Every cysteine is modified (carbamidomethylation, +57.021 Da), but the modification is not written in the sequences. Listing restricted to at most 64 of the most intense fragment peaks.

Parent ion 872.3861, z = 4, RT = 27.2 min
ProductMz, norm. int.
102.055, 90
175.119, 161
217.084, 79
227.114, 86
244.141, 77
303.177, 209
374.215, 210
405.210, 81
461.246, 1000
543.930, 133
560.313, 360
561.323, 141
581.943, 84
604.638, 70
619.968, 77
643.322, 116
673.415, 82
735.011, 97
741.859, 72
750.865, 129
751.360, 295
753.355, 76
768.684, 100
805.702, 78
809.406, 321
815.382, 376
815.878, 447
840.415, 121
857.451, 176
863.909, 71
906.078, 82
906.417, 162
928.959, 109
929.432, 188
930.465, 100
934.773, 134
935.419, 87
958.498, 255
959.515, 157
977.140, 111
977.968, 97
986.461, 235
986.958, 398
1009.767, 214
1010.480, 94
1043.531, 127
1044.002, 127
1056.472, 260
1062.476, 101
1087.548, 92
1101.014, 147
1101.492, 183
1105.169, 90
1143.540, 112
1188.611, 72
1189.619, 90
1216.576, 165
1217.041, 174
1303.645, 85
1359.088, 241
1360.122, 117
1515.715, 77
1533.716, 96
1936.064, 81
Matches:
1) SRPPSFHPHAGGGSQENLDNDTETDS[Phospho]LVSAQR, probability 0.98
Modifications: phosphorylation on S26
Mass error: -2.3 ppm
Protein match: Segment polarity protein dishevelled homolog DVL-3 (DVL3, Q92997)
Protein positions: 112-143
Taxon: Homo sapiens
Measured neutral mass: 3485.515 Da
Termini: one end was not made by the enzyme
Order not fixed by the main ion series: S1-R2, P3-H7, P8-H9, A10-G13, S14-Q15, N20-E23, T24-L27
Annotated peaks: y4 at 461.246 | b16(2+)+i at 815.878 | b19(2+)+i at 986.958 | b16(2+) at 815.382 | y5 at 560.313 | b7 at 809.406 | y9 at 1056.472 | y9-H3PO4 at 958.498 | y26-H3PO4(2+) at 1359.088 | b19(2+) at 986.461 | y3 at 374.215 | y2 at 303.177 | y8-H3PO4 at 857.451 | y1 at 175.119 | b16(3+) at 543.930 | b15(2+) at 750.865 | b9 at 1043.531 | b13(2+) at 643.322 | b18(2+) at 928.959 | y10-H3PO4 at 1087.548 | E immonium at 102.055 | b2-NH3 at 227.114 | b17(3+) at 581.943 | b7(2+) at 405.210 | internal-DT at 217.084 | b2 at 244.141 | b15-H2O(2+) at 741.859

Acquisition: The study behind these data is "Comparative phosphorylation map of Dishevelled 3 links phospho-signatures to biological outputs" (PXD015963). The sample under study is from Homo sapiens. Sample details: strain: HEK293T; material: cells, anti-FLAG immunoprecipitate (DVL3 gel band); genotype: FLAG-DVL3 overexpression; treatment: control (empty vector pcDNA3); extract: TiO2 phosphopeptide enrichment. Protein cleavage by trypsin. Fragmentation: HCD; instrument: LTQ Orbitrap Elite.